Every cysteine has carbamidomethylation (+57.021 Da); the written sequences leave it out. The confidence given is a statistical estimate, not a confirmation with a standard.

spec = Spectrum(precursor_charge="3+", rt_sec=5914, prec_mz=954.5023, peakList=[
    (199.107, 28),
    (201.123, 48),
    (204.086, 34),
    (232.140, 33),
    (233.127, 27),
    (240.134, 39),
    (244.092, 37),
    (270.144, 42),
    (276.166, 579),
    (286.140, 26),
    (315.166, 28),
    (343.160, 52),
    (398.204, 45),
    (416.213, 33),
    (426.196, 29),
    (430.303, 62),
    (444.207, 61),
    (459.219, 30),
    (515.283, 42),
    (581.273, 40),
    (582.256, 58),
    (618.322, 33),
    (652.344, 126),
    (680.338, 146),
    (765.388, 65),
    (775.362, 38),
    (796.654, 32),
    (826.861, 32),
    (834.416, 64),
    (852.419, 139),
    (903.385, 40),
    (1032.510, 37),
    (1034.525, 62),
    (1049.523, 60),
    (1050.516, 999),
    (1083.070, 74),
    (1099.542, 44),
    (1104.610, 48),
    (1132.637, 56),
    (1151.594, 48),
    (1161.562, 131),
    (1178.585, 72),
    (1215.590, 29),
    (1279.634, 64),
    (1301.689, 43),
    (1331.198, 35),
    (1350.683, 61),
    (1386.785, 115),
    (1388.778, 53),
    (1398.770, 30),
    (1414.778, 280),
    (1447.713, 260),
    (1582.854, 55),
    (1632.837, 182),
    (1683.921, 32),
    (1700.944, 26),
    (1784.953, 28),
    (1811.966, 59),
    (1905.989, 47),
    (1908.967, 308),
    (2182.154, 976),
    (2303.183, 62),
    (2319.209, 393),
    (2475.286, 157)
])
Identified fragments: y2+ (276.166) | y5+ (618.322) | y6+ (765.388) | y7+ (852.419) | y9+ (1050.516) | y10+ (1178.585) | y11+ (1279.634) | y12+ (1350.683) | y13+ (1447.713) | y20+ (2182.154) | y21+ (2319.209) | y23+ (2475.286) | y25++ (1331.198) | b2+ (201.123) | b5+ (444.207) | b7+ (680.338) | b10+ (1034.525) | b13+ (1301.689) | b14+ (1414.778) | b16+ (1582.854) | b17+ (1683.921) | b18+ (1811.966) | y7-H2O+ (834.416) | y9-H2O+ (1032.510) | y10-NH3+ (1161.562) | y10-NH3++ (581.273) | y20-NH3++ (1083.070) | y21-NH3++ (1151.594) | b3-H2O+ (240.134) | b5-H2O+ (426.196) | a5+ (416.213) | a7+ (652.344) | a14+ (1386.785) | int PT (199.107) | int GEG (244.092) | int PAT (270.144) | int EGV (286.140) | int QVD (343.160) | int PATQ (398.204)
Shortlist:
* VTGEGVHPTRPLGLPATQPTSFQVDTR, probability 99%
Modifications: none | Precursor mass error: +0.7 ppm | Matched intensity: 80% | Bonds covered: 16 of 26 | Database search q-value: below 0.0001 | Precursor neutral mass: 2860.485 Da

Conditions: Origin (species): Schistosoma mansoni. Recorded for this sample: material: male head; time: adult, 45 days after mouse infection; sex: male. Proteins were proteolysed with trypsin.